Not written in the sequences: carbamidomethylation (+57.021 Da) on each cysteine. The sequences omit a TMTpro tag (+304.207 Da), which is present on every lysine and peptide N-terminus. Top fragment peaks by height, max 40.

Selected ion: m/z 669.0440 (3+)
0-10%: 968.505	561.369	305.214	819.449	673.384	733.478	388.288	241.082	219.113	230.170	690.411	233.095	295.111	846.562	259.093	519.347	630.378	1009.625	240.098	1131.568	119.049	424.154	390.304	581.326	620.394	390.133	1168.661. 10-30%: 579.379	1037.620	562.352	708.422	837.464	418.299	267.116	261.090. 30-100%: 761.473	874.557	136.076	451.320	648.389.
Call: ITELLYMEEQK (secure, 99%)
Mods: only the fixed ones | Molecular formula: C78[13C]14H151N15[15N]4O27S | Error: +0.2 ppm | Explained intensity: 95% | Bond coverage: 10 of 10
Annotation: 451.320 is y1, 579.379 is y2, 708.422 is y3, 837.464 is y4, 968.505 is y5, 1131.568 is y6, 418.299 is b1, 519.347 is b2, 648.389 is b3, 761.473 is b4, 874.557 is b5, 1037.620 is b6, 1168.661 is b7, 561.369 is y2-H2O, 562.352 is y2-NH3, 690.411 is y3-H2O, 819.449 is y4-H2O, 630.378 is b3-H2O, 390.304 is a1, 620.394 is a3, 733.478 is a4, 846.562 is a5, 1009.625 is a6, 233.095 is int ME-CO, 241.082 is int EE-H2O, 259.093 is int EE, 261.090 is int ME, 267.116 is int YM-CO, 295.111 is int YM, 390.133 is int MEE, 424.154 is int YME, 136.076 is Imm-Y, 305.214 is intact tag

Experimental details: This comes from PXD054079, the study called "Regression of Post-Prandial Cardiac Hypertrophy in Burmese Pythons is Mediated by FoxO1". The sample was taken from Python bivittatus. Sample conditions: material: heart ventricle tissue; mixed: pooled feeding timepoints (TMT multiplex). Peptides were produced with trypsin as the protease. Recorded on Q Exactive HF-X. Processing: isotope clusters collapsed and converted to charge 1; other peaks left as measured.